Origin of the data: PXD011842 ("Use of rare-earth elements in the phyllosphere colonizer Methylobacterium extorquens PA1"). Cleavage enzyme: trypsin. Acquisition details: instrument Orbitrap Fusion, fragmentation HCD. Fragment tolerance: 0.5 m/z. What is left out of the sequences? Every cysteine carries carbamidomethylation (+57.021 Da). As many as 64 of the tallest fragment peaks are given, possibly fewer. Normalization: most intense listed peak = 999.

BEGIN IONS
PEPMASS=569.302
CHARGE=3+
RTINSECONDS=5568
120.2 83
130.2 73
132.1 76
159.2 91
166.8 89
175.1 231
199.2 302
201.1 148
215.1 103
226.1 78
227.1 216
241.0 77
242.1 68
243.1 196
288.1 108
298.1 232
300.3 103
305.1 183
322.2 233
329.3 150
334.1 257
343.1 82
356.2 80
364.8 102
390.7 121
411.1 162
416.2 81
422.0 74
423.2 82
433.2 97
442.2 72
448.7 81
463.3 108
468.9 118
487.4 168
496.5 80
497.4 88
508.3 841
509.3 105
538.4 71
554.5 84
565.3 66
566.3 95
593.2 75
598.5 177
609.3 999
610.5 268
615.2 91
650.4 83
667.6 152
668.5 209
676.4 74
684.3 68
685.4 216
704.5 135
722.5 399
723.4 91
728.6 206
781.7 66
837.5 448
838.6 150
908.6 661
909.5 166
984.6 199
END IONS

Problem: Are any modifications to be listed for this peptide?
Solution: Nope.

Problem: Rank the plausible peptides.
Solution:
1) LLENQSLADLTWFR (very strong)

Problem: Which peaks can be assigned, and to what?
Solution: 175.1 = y_1, 322.2 = y_2, 508.3 = y_3, 609.3 = y_4, 722.5 = y_5, 837.5 = y_6, 908.6 = y_7, 227.1 = b_2, 356.2 = b_3, 685.4 = b_6, 984.6 = b_9, 199.2 = a_2, 120.2 = F immonium, 159.2 = W immonium, 509.3 = y_3 13C, 610.5 = y_4 13C, 723.4 = y_5 13C, 838.6 = y_6 13C, 909.5 = y_7 13C

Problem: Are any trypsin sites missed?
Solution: None.

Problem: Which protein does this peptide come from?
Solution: UDP-N-acetylenolpyruvoylglucosamine reductase (murB, A9VWV7), residues 21 to 34.

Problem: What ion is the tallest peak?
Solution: m/z 609.3 is y_4: the last 4 residues (TWFR), charge 1+.